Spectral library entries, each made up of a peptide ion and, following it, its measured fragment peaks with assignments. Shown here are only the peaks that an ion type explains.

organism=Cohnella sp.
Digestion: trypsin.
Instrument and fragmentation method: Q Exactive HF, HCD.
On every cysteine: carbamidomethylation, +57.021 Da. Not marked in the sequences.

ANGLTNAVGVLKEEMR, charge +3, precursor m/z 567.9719
    MZ=1060.583|INT=0.14 (y9)
    MZ=961.517|INT=0.42 (y8)
    MZ=805.426|INT=0.22 (y6)
    MZ=758.912|INT=0.45 (y14^2)
    MZ=750.394|INT=0.12 (y14-NH3^2)
    MZ=730.396|INT=0.15 (y13^2)
    MZ=692.340|INT=0.22 (y5)
    MZ=673.859|INT=1.00 (y12^2)
    MZ=623.335|INT=0.37 (y11^2)
    MZ=566.314|INT=0.20 (y10^2)
    MZ=564.247|INT=0.14 (y4)
    MZ=531.296|INT=0.12 (y9^2+i)
    MZ=530.791|INT=0.12 (y9^2)
    MZ=481.260|INT=0.16 (y8^2)
    MZ=306.160|INT=0.21 (y2)
    MZ=287.136|INT=0.19 (internal TNA)
    MZ=243.110|INT=0.26 (b3)
    MZ=225.099|INT=0.12 (b3-H2O)
    MZ=186.088|INT=0.67 (b2)
    MZ=175.120|INT=0.37 (y1)
    MZ=169.061|INT=0.33 (b2-NH3)
    MZ=158.093|INT=0.15 (a2)
    MZ=102.055|INT=0.15 (imm(E))
Conf.: 99%

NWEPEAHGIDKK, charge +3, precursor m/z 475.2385
    MZ=994.534|INT=0.11 (y9)
    MZ=768.439|INT=0.13 (y7)
    MZ=697.398|INT=0.10 (y6)
    MZ=560.344|INT=0.18 (y5)
    MZ=553.287|INT=0.63 (y10-H2O^2)
    MZ=497.771|INT=1.00 (y9^2)
    MZ=488.765|INT=0.12 (y9-H2O^2)
    MZ=469.563|INT=0.10 (parent-NH3^3)
    MZ=384.724|INT=0.11 (y7^2)
    MZ=301.130|INT=0.24 (b2)
    MZ=284.103|INT=0.15 (b2-NH3)
    MZ=275.208|INT=0.61 (y2)
    MZ=273.135|INT=0.77 (a2)
    MZ=159.092|INT=0.22 (imm(W))
    MZ=147.113|INT=0.60 (y1)
    MZ=130.087|INT=0.30 (y1-NH3)
    MZ=129.103|INT=0.94 (y1-H2O)
    MZ=110.072|INT=0.34 (imm(H))
    MZ=102.056|INT=0.17 (imm(E))
Conf.: 99%

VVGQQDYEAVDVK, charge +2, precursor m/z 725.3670
    MZ=1251.583|INT=0.56 (y11)
    MZ=1234.546|INT=0.08 (y11-NH3)
    MZ=1066.505|INT=0.33 (y9)
    MZ=1049.476|INT=0.14 (y9-NH3)
    MZ=938.451|INT=0.30 (y8)
    MZ=823.427|INT=0.19 (y7)
    MZ=716.856|INT=0.09 (parent-NH3^2)
    MZ=675.831|INT=0.07 (y12^2)
    MZ=667.322|INT=0.05 (y12-NH3^2)
    MZ=660.353|INT=0.13 (y6)
    MZ=617.788|INT=0.08 (y11-NH3^2)
    MZ=588.781|INT=0.06 (y10-H2O^2)
    MZ=533.756|INT=0.05 (y9^2)
    MZ=531.313|INT=0.18 (y5)
    MZ=512.284|INT=0.06 (b5)
    MZ=460.278|INT=0.11 (y4)
    MZ=429.175|INT=0.04 (internal GQQD)
    MZ=384.223|INT=0.08 (b4)
    MZ=361.210|INT=0.23 (y3)
    MZ=314.145|INT=0.06 (internal GQQ)
    MZ=285.156|INT=0.07 (internal VGQ)
    MZ=256.168|INT=0.04 (b3)
    MZ=246.181|INT=0.28 (y2)
    MZ=199.144|INT=0.51 (b2)
    MZ=186.087|INT=0.20 (internal GQ)
    MZ=171.149|INT=1.00 (a2)
    MZ=147.113|INT=0.23 (y1)
    MZ=136.076|INT=0.06 (imm(Y))
    MZ=130.086|INT=0.08 (y1-NH3)
    MZ=129.103|INT=0.16 (y1-H2O)
    MZ=101.072|INT=0.09 (imm(Q))
Conf.: 99%

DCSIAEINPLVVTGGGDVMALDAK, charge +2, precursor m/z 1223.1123
    MZ=1769.925|INT=0.13 (y18)
    MZ=1656.873|INT=0.68 (y17)
    MZ=1542.827|INT=1.00 (y16)
    MZ=1332.679|INT=0.18 (y14)
    MZ=1233.612|INT=0.72 (y13)
    MZ=1214.584|INT=0.22 (parent-NH3^2)
    MZ=1195.579|INT=0.13 (b11-NH3)
    MZ=1134.548|INT=0.62 (y12)
    MZ=1113.507|INT=0.11 (b10)
    MZ=1033.495|INT=0.48 (y11)
    MZ=976.478|INT=0.18 (y10)
    MZ=903.397|INT=0.11 (b8)
    MZ=789.346|INT=0.26 (b7)
    MZ=771.328|INT=0.14 (b7-H2O)
    MZ=747.414|INT=0.08 (y7)
    MZ=676.266|INT=0.50 (b6)
    MZ=658.253|INT=0.22 (b6-H2O)
    MZ=648.343|INT=0.13 (y6)
    MZ=547.217|INT=0.22 (b5)
    MZ=517.297|INT=0.18 (y5)
    MZ=476.183|INT=0.15 (b4)
    MZ=458.168|INT=0.35 (b4-H2O)
    MZ=446.260|INT=0.13 (y4)
    MZ=363.097|INT=0.15 (b3)
    MZ=345.086|INT=0.28 (b3-H2O)
    MZ=333.176|INT=0.07 (y3)
    MZ=276.065|INT=0.10 (b2)
    MZ=218.150|INT=0.14 (y2)
    MZ=147.113|INT=0.07 (y1)
Conf.: 99%

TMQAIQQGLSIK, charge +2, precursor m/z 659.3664
    MZ=1085.634|INT=0.43 (y10)
    MZ=1068.611|INT=0.26 (y10-NH3)
    MZ=957.574|INT=0.78 (y9)
    MZ=886.538|INT=0.65 (y8)
    MZ=773.456|INT=0.56 (y7)
    MZ=756.430|INT=0.31 (y7-NH3)
    MZ=645.393|INT=0.29 (y6)
    MZ=534.316|INT=0.60 (y10-H2O^2)
    MZ=517.340|INT=0.39 (y5)
    MZ=432.192|INT=0.44 (b4)
    MZ=361.154|INT=0.40 (b3)
    MZ=347.229|INT=0.31 (y3)
    MZ=331.145|INT=0.09 (internal MQA)
    MZ=313.187|INT=0.12 (internal QAI)
    MZ=260.197|INT=0.13 (y2)
    MZ=260.107|INT=0.15 (internal MQ)
    MZ=242.150|INT=0.12 (internal IQ)
    MZ=233.096|INT=0.41 (b2)
    MZ=205.101|INT=1.00 (a2)
    MZ=201.124|INT=0.10 (internal LS)
    MZ=200.104|INT=0.22 (internal QA)
    MZ=171.113|INT=0.12 (internal GL)
    MZ=147.113|INT=0.39 (y1)
    MZ=143.118|INT=0.09 (internal GL-CO)
    MZ=130.087|INT=0.21 (y1-NH3)
    MZ=129.103|INT=0.50 (y1-H2O)
    MZ=104.053|INT=0.12 (imm(M))
    MZ=101.072|INT=0.75 (imm(Q))
Conf.: 99%